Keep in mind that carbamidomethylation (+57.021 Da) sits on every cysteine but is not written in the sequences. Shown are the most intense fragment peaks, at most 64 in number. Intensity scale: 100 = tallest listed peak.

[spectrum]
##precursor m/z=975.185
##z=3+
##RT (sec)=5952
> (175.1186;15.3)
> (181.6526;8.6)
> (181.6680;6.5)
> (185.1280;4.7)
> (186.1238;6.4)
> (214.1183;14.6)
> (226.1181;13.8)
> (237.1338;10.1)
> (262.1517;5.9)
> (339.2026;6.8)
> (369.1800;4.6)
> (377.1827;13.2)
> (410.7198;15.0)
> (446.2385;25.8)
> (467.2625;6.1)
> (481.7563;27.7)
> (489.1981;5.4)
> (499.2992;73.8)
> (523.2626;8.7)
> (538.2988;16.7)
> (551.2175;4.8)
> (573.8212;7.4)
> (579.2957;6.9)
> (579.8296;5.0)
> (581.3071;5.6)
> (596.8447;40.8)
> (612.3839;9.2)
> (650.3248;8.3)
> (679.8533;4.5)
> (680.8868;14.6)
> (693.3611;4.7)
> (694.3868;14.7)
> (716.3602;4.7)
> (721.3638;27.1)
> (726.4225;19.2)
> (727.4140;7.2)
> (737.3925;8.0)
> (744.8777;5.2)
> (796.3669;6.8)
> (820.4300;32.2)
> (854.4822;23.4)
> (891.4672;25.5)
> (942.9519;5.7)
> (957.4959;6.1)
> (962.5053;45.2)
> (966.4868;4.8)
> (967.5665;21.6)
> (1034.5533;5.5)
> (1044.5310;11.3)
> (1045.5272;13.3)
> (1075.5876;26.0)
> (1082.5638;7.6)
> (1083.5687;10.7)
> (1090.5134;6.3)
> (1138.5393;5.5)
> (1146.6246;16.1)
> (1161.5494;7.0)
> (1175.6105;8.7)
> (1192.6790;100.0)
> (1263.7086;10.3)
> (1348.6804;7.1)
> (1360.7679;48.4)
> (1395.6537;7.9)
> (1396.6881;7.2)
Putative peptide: VHGGDIAAVAALASDTNPAPQLQNLPGAVR
Probability correct: 0.99
Could also be: none in contention
Organism: Mycobacterium tuberculosis
Precursor neutral mass: 2922.533 Da
Order not fixed by the main ion series: V1-H2, G3-A7, S14-D15, T16-N17, P20-Q21, P26-V29
Peak annotations: 175.1186 -> y1; 185.1280 -> internal IA; 226.1181 -> internal PQ; 237.1338 -> b2; 339.2026 -> internal PQL; 410.7198 -> b9²⁺; 446.2385 -> b10²⁺; 467.2625 -> internal PQLQ; 481.7563 -> b11²⁺; 499.2992 -> y5; 538.2988 -> b12²⁺; 573.8212 -> b13²⁺; 581.3071 -> internal PQLQN; 596.8447 -> y11²⁺; 612.3839 -> y6; 650.3248 -> b7; 680.8868 -> y13²⁺; 694.3868 -> internal PQLQNL; 716.3602 -> b16-H2O²⁺; 721.3638 -> b8; 726.4225 -> y7; 820.4300 -> b9; 854.4822 -> y8; 891.4672 -> b10; 962.5053 -> b11; 967.5665 -> y9; 1075.5876 -> b12; 1146.6246 -> b13; 1192.6790 -> y11; 1263.7086 -> y12; 1348.6804 -> b15; 1360.7679 -> y13

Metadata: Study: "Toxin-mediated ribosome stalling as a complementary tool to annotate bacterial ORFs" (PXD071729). The sample analysed here came from Mycobacterium tuberculosis H37Rv. Digestion was done with trypsin. Spectra were acquired on Orbitrap Eclipse.